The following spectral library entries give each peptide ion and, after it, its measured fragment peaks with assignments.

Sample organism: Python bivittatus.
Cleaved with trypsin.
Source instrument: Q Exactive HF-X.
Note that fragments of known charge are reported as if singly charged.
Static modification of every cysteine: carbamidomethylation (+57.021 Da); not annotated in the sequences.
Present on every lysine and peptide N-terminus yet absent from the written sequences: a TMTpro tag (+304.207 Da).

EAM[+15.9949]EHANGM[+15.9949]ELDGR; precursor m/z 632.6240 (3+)
110.072 82 imm H
158.092 9 y(1)-NH3
175.119 11 y(1)
232.140 100 y(2)
434.256 8 b(1)
460.250 8 y(4)
505.294 20 b(2)
588.331 13 b(3)-CH4SO
652.330 14 b(3)
717.373 45 b(4)-CH4SO
729.352 28 y(7)-CH4SO
781.372 31 b(4)
793.350 11 y(7)
826.369 10
826.438 15
843.395 54 y(8)-CH4SO
854.432 40 b(5)-CH4SO
872.425 9
890.435 36 a(5)
907.394 17 y(8)
914.432 52 y(9)-CH4SO
918.432 32 b(5)
925.469 15 b(6)-CH4SO
978.431 17 y(9)
989.468 10 b(6)
1051.490 22 y(10)-CH4SO
1103.512 9 b(7)
1334.609 8
1536.724 8
1600.723 11 b(12)-CH4SO
1607.722 22
1670.716 11
1674.729 10
1681.820 9
1745.820 14
1750.831 13
1767.856 47
1814.830 18
1831.855 53
1895.849 12 prec
Probability: 99%

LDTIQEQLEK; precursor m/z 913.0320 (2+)
110.072 8
136.076 13
138.055 7
175.119 5
209.813 5
230.170 19
232.177 4
233.180 13
305.214 19 whole tag
323.225 17
388.288 7
390.304 6 a(1)
418.299 19 b(1)
433.273 5
451.320 37 y(1)
532.342 7
533.325 24 b(2)
580.362 15 y(2)
634.373 17 b(3)
693.448 11 y(3)
719.461 5 a(4)
747.458 17 b(4)
821.506 11 y(4)
875.516 14 b(5)
950.547 11 y(5)
1004.558 13 b(6)
1061.579 5 y(6)-NH3
1078.606 12 y(6)
1082.534 4
1132.617 16 b(7)
1245.702 9 b(8)
1292.739 9 y(8)
1374.746 10 b(9)
1407.768 6 y(9)
1646.901 10
1650.911 5
1663.919 43
1667.933 40
1807.041 8
1825.057 100 prec
Probability: 99%

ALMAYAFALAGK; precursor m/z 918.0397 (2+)
110.072 4
120.081 5 imm F
136.076 3 imm Y
175.119 3
230.170 16
233.180 4
305.214 12 whole tag
323.225 3
348.256 4 a(1)
376.252 26 b(1)
388.288 5
451.319 18 y(1)
461.341 3 a(2)
489.336 25 b(2)
508.342 26 y(2)
579.379 24 y(3)
592.383 3 a(3)
620.376 23 b(3)
691.413 30 b(4)
692.463 14 y(4)
732.421 3
763.500 15 y(5)
826.483 6 a(5)
854.476 25 b(5)
901.506 3
910.568 15 y(6)
925.514 33 b(6)
981.605 13 y(7)
1044.586 3 a(7)
1072.582 21 b(7)
1143.619 21 b(8)
1144.664 8 y(8)
1215.708 7 y(9)
1256.703 13 b(9)
1327.740 8 b(10)
1346.744 6 y(10)
1459.829 4 y(11)
1673.932 12
1678.953 54
1835.067 100 prec
Probability: 99%

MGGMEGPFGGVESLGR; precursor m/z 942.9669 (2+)
110.072 4
175.119 8 y(1)
230.170 8
233.180 2
262.151 3
305.214 7 whole tag
323.225 5
408.260 3 a(1)
418.299 2
432.257 7 y(4)
434.257 2
436.255 8 b(1)
451.320 6
493.276 2 b(2)
505.331 2
550.299 3 b(3)
661.327 7
681.338 5 b(4)
774.409 2 y(8)
810.380 8 b(5)
830.457 2
867.403 5 b(6)
1018.533 6 y(10)
1075.554 17 y(11)
1204.594 4 y(12)
1225.565 2 b(10)
1260.602 3
1392.657 3 y(14)
1450.683 13
1581.717 2
1656.768 5
1712.788 11
1729.808 100
1755.910 4
1758.806 5
1867.920 4
1870.939 8
1885.927 93
2539.251 18
2604.255 6
Probability: 99%